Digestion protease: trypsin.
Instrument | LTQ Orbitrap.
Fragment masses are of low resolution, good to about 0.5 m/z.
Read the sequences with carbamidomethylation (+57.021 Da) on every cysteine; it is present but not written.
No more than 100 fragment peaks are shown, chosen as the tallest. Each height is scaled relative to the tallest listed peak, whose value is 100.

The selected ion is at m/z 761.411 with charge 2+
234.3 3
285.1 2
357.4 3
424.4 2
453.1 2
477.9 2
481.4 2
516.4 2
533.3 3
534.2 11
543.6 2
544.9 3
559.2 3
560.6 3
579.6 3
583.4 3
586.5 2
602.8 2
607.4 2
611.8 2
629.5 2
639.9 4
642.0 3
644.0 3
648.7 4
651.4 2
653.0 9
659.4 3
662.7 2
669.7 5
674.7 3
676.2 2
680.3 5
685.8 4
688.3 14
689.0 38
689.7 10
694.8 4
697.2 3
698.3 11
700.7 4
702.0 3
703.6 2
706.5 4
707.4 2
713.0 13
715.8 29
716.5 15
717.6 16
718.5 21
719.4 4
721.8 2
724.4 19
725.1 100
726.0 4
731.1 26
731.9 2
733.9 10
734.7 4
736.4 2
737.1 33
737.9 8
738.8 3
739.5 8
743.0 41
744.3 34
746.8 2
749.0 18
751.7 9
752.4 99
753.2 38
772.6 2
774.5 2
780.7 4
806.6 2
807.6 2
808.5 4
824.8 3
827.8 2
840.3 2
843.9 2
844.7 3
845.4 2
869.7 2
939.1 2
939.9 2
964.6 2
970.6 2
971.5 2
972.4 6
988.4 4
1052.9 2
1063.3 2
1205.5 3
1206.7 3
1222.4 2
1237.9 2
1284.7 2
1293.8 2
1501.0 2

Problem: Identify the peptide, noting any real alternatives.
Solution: QVEILNQYPHFK[Label:13C(6)] (probable, 95%)

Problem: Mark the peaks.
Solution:
m/z 534.2: y4
m/z 583.4: b5
m/z 988.4: b8
m/z 516.4: y4-H2O
m/z 688.3: y11-H2O 2+
m/z 1205.5: b10-NH3
m/z 752.4: precursor-H2O 2+

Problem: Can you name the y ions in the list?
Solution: y4.

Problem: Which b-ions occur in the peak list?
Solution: b5 and b8.